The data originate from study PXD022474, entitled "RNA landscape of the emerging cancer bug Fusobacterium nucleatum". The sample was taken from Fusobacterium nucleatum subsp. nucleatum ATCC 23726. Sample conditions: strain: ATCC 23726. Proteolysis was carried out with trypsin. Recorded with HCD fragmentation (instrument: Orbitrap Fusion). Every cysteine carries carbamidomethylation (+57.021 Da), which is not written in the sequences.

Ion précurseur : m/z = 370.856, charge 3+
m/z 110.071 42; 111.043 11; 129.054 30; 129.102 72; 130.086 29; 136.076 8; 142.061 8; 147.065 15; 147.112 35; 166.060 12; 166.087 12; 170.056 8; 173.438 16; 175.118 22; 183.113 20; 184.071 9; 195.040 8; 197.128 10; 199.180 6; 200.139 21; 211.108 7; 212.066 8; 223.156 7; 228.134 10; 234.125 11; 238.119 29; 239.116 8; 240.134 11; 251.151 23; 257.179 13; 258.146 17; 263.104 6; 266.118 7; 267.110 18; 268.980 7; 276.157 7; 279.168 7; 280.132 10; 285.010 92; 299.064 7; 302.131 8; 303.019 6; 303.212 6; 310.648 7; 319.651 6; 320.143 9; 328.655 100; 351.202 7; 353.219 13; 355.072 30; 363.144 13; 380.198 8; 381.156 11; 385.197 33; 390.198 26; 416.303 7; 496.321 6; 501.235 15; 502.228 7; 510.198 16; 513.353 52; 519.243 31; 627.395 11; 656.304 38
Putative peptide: NNIIHENEK
Estimated confidence: very high
Next best: none close
Modified residues: none; Formula: C46H75N15O17; Theoretical neutral mass: 1109.5465 Da; Matched intensity: 43%; Bond coverage: 6 of 8; Species: Fusobacterium nucleatum; Neutral mass: 1109.546 Da
Matched peaks:
328.655 y5 2+
129.102 y1-H2O
110.071 H immonium
656.304 y5
147.112 y1
385.197 y6 2+
519.243 y4
130.086 y1-NH3
390.198 y3
258.146 y2-H2O
510.198 internal HENE
501.235 y4-H2O
363.144 internal HEN-H2O
381.156 internal HEN
320.143 y5-NH3 2+
212.066 b2-NH3
276.157 y2
319.651 y5-H2O 2+